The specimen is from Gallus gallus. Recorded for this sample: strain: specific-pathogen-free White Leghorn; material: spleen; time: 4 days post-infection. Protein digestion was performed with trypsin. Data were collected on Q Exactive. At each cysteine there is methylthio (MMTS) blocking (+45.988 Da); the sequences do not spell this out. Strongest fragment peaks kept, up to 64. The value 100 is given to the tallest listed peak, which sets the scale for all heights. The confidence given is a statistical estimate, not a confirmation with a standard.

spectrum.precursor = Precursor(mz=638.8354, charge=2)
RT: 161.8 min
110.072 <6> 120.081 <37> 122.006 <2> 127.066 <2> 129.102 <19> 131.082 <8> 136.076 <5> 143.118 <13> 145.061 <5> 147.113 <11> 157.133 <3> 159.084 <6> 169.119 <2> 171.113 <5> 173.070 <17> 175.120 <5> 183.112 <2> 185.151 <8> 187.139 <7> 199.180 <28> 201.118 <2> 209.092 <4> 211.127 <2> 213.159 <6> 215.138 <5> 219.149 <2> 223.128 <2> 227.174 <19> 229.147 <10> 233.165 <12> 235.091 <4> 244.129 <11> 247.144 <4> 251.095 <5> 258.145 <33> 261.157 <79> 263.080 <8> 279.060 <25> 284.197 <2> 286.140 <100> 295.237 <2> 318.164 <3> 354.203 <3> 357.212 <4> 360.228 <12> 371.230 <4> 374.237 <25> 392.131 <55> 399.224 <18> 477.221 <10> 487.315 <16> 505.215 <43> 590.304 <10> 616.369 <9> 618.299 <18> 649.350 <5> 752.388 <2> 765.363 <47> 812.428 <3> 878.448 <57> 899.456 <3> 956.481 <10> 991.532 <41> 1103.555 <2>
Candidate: DGIILCELINK [0.99]
Formula: C55H97N13O17S2
Calculated mass: 1275.6567 Da
Mass error: -0.3 ppm
Explained intensity: 66%
Organism: Gallus gallus
Measured neutral mass: 1275.656 Da
Residues whose order the peaks leave open: D1-I3, E7-L8
Fragment annotation:
y1-H2O	129.10
a2	145.06
y1	147.11
int. II-CO	199.18
int. II	227.17
y2-NH3	244.13
a3	258.15
y2	261.16
int. GII	284.20
b3	286.14
y3-NH3	357.21
a4	371.23
y3	374.24
int. LCE	392.13
b4	399.22
int. ILCE	505.22
y5	616.37
y6	765.36
y7	878.45
y8	991.53
Likely also present: GLFGSYVDIFR, charge 2, m/z 637.33; its peaks: b2 171.11, y1 175.12, y6 812.43, y7 899.46, y8 956.48, y9 1103.56